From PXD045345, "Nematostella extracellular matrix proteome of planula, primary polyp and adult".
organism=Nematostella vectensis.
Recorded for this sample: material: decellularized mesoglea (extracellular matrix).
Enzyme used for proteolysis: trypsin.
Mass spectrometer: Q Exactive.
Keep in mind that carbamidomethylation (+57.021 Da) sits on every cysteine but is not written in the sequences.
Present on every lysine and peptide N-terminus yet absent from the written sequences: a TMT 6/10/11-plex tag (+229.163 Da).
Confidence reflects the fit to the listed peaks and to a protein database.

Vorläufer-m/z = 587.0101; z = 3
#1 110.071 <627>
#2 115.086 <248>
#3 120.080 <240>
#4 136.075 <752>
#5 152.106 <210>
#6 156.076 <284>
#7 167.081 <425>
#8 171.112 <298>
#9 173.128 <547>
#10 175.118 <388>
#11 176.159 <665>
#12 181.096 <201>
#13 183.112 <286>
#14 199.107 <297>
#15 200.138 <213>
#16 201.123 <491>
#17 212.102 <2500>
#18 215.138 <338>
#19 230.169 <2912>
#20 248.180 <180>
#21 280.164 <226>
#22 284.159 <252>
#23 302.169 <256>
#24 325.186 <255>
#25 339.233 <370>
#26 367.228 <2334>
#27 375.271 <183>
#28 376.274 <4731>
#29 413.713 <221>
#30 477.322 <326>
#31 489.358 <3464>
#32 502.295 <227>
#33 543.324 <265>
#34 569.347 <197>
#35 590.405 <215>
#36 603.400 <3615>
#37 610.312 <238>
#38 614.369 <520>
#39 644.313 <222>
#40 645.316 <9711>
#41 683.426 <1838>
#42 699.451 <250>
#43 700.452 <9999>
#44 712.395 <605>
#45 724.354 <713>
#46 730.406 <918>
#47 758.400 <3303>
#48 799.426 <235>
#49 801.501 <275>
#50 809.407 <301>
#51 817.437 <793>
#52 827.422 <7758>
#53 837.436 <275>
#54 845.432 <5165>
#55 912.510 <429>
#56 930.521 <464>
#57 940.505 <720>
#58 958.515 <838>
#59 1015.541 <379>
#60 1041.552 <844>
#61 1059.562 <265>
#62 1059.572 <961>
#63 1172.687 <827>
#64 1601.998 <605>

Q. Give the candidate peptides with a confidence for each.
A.
  HYDLSLTPNLK - 99%

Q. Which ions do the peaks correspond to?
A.
700.452 → y4
645.316 → b3
827.422 → b5-H2O
845.432 → b5
376.274 → y1
603.400 → y3
489.358 → y2
758.400 → b4
230.169 → intact tag
212.102 → internal PN
367.228 → b1
683.426 → y4-NH3
1059.572 → b7
730.406 → a4
1041.552 → b7-H2O
958.515 → b6
817.437 → a5
136.075 → immonium Y
940.505 → b6-H2O
110.071 → immonium H
173.128 → internal LS-CO
201.123 → internal LS
930.521 → a6
339.233 → a1
215.138 → internal LT
171.112 → internal TP-CO
199.107 → internal TP
183.112 → internal LS-H2O
801.501 → y5
302.169 → internal SLT
325.186 → internal PNL
284.159 → internal SLT-H2O
502.295 → a2
181.096 → internal TP-H2O